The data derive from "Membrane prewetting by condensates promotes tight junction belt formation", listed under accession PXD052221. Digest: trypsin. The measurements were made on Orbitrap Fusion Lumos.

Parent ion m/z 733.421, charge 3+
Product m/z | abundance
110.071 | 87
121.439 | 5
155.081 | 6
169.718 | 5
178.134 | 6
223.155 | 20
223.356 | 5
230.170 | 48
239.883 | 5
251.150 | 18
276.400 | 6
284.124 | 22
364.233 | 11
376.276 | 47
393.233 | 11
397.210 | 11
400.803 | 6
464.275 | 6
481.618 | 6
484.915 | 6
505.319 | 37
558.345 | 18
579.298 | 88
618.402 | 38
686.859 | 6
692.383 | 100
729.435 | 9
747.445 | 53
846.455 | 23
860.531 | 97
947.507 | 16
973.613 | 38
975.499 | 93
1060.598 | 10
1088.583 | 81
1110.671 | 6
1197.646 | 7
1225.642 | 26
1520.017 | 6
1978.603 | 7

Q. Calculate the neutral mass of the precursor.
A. In daltons, 2197.241, from (m/z − 1.00728) × 3.

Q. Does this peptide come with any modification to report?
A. Yes, the peptide is modified: a TMT 6/10/11-plex tag on the N-terminus and a TMT 6/10/11-plex tag on K15.

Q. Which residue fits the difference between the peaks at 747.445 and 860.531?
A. The two peaks differ by 113.086; this matches leucine or isoleucine (L/I), residue mass 113.084.

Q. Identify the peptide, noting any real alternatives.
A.
1) [+229.1629]-YADLPGELHIIELEK[+229.1629], 0.99

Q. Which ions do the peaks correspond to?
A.
110.071: imm. H
155.081: int PG
223.155: int LH-28
230.170: tag ion
251.150: int LH
284.124: int PGE
364.233: int LHI
376.276: y1
393.233: b1
397.210: int ADLP
464.275: b2
505.319: y2
579.298: b3
618.402: y3
692.383: b4
729.435: y4-18
747.445: y4
846.455: b6
860.531: y5
947.507: a7
973.613: y6
975.499: b7
1088.583: b8
1110.671: y7
1197.646: a9
1225.642: b9

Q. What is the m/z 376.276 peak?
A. Peak at m/z 376.276, assigned y1: the last residue (K), charge 1+.

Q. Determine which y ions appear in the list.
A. y1, y2, y3, y4, y5, y6 and y7.

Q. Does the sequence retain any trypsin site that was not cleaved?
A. Zero.

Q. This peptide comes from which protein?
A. InaD-like protein (PATJ, E2QYC9), residues 1232 to 1246 (not unique: other genes encoding it, 2).